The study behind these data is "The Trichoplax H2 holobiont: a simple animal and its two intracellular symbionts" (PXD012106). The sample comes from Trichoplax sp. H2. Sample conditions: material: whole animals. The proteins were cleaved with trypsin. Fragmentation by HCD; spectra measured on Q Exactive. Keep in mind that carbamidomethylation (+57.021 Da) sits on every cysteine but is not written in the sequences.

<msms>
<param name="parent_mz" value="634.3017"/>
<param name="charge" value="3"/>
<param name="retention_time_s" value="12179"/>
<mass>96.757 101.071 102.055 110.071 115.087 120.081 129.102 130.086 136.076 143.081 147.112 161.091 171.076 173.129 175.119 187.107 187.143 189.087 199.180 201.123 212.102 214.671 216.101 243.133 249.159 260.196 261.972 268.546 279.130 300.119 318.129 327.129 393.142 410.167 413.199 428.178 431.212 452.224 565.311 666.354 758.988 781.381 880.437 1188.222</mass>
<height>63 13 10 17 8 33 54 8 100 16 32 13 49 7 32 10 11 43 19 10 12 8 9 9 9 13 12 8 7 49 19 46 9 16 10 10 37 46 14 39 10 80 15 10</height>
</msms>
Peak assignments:
* 175.119 = y1+
* 452.224 = y3+
* 565.311 = y4+
* 666.354 = y5+
* 781.381 = y6+
* 189.087 = b2+
* 318.129 = b3+
* 431.212 = b4+
* 171.076 = b2-H2O+
* 300.119 = b3-H2O+
* 413.199 = b4-H2O+
* 161.091 = a2+
* 173.129 = internal-TV-CO
* 201.123 = internal-TV
* 212.102 = internal-PN
* 243.133 = internal-EL
* 327.129 = internal-PND
* 428.178 = internal-PNDT
* 102.055 = immonium E
* 136.076 = immonium Y
Match: STELYPNDTVDTIYNR
Estimated confidence: very high
Share of listed intensity explained: 61%
Bonds covered: 8 of 15
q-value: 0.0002
Protein match: 10-formyltetrahydrofolate dehydrogenase (TRIADDRAFT_37496, B3RUH8)